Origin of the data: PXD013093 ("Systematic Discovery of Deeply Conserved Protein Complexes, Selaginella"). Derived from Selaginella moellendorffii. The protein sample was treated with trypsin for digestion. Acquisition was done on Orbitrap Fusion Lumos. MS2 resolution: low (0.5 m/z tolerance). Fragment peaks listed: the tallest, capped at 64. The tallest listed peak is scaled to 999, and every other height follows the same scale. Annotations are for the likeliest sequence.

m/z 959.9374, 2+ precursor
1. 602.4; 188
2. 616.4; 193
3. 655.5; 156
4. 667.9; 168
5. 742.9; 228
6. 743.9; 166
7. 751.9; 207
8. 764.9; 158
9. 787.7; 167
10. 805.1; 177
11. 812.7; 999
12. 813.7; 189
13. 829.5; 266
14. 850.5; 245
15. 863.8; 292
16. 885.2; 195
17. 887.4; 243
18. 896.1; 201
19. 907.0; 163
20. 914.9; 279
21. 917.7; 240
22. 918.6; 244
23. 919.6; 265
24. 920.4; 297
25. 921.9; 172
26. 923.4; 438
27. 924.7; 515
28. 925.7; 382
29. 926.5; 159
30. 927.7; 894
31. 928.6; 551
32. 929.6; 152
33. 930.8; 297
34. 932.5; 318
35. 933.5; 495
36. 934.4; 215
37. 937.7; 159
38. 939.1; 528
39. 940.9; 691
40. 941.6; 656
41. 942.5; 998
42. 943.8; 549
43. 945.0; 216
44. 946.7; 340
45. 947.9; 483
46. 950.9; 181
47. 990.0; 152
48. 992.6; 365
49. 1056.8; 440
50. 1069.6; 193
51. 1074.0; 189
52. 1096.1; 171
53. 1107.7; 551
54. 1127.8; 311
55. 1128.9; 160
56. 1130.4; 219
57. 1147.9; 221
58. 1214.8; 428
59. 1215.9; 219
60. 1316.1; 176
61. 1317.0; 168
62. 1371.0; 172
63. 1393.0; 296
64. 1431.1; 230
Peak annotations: {"602.4": "y5", "812.7": "y7 +PL", "927.7": "y8 +D", "1056.8": "y9 +E", "1127.8": "y10 +A", "1214.8": "y11 +S", "924.7": "y18(2+)", "992.6": "b11", "1107.7": "b12 +D", "813.7": "y7+i", "928.6": "y8+i", "1128.9": "y10+i", "1215.9": "y11+i"}
Putative peptide: AGGSSEDTSAEDPLAQEVR
Est. probability: 99%
Modifications: none | Mass error: +2.6 ppm | Intensity explained: 29% | Backbone bonds with an ion: 7 of 18 | Protein match: Glycosyltransferase in CAZY family GT24 (GT24A1, D8T892) | Observed mass: 1917.860 Da | Order not shown by the fragments: G2-T8, P13-L14, A15-R19